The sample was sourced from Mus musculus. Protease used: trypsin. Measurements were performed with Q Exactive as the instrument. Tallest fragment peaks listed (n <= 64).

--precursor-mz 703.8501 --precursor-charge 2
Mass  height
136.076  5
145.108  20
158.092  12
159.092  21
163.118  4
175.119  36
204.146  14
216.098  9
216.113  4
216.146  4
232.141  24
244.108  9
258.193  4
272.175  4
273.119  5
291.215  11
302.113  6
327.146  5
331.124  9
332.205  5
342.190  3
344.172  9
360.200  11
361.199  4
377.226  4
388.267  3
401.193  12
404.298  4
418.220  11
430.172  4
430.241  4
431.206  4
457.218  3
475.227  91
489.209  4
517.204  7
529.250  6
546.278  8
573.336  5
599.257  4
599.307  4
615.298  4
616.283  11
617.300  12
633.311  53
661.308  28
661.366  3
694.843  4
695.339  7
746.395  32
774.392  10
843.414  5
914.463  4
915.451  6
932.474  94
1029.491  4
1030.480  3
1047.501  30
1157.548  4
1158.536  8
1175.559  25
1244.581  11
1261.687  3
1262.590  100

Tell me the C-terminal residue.
Arginine, i.e. R.

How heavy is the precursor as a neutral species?
Applying (m/z − 1.00728) × 2 yields 1405.686 Da.

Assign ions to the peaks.
y1 +R at 175.119, y2 +W at 361.199, y3 +G at 418.220, y4 +Q at 546.278, y5 +S at 633.311, y6 +I at 746.395, y7 +W at 932.474, y8 +D at 1047.501, y9 +Q at 1175.559, b1 +(itraq4)-S at 232.141, b2 +Q at 360.200, b3 +D at 475.227, b4 +W at 661.308, b5 +I at 774.392, y1-NH3 at 158.092, y2-NH3 at 344.172, y3-NH3 at 401.193, y4-NH3 at 529.250, y5-H2O at 615.298, y5-NH3 at 616.283, y7-H2O at 914.463, y7-NH3 at 915.451, y8-NH3 at 1030.480, y9-H2O at 1157.548, y9-NH3 at 1158.536, b2-H2O at 342.190, b3-H2O at 457.218, b6-H2O at 843.414, a1 at 204.146, a2 at 332.205, parent-H2O++ at 694.843, parent-NH3++ at 695.339, internal SQ at 216.098, internal GW-CO at 216.113, internal GW at 244.108, internal SQG at 273.119, internal DW at 302.113, internal QDW at 430.172, imm(W) at 159.092, intact tag at 145.108

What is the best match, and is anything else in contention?
  (itraq4)-SQDWISQGWR	almost certain, 99%

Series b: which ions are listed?
b1, b2, b3, b4 and b5.

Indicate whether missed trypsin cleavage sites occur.
Zero missed sites.

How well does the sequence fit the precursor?
m/z calculated: 703.8503. Resulting error: -0.3 ppm.